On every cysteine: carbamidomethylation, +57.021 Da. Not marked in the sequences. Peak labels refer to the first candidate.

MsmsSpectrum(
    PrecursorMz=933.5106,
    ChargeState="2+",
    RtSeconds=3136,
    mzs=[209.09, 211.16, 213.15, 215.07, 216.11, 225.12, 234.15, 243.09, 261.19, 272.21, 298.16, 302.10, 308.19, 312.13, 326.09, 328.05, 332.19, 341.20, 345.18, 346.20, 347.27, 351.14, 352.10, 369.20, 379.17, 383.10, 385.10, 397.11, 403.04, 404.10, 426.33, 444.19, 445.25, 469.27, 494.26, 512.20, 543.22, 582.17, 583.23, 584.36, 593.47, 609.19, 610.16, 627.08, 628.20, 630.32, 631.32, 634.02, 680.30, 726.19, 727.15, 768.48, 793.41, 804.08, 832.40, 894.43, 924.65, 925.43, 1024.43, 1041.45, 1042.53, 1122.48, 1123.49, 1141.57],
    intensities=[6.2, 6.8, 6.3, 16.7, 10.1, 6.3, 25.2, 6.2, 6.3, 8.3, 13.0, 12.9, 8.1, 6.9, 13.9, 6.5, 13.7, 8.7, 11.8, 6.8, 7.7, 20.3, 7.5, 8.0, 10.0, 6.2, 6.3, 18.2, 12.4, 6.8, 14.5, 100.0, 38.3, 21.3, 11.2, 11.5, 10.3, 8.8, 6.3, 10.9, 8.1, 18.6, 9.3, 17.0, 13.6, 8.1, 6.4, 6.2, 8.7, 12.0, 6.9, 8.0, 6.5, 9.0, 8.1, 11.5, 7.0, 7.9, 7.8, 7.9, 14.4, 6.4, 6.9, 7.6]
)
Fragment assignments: y3 +GGK = 261.19, y4 +A = 332.19, y5 +H = 469.27, y6 +L = 582.17, b3 +MGR = 345.18, b11++ = 593.47, y3-H2O = 243.09, b3-NH3 = 328.05, a6 = 584.36, p-H2O++ = 924.65
Sequence: MGRPAVEVIMTVLHAGGK
Estimated probability: 90%
Modifications: none | Chemical formula: C81H140N24O22S2 | Error: +2.7 ppm | From protein: DNA gyrase subunit B (gyrB, P05652) | Position in protein: 88-105 | Species: Bacillus subtilis | Observed mass: 1865.007 Da | Residues the ladder does not order: M1-R3, P4-T11, G16-K18

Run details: Organism(s): Bacillus subtilis subsp. subtilis NCIB 3610 = ATCC 6051 = DSM 10. Sample details: strain: NCIB 3610; material: pellicle biofilm cells; time: 28 h. Protein cleavage by trypsin. Fragmentation method: HCD. Fragment m/z values are accurate only to about 0.5.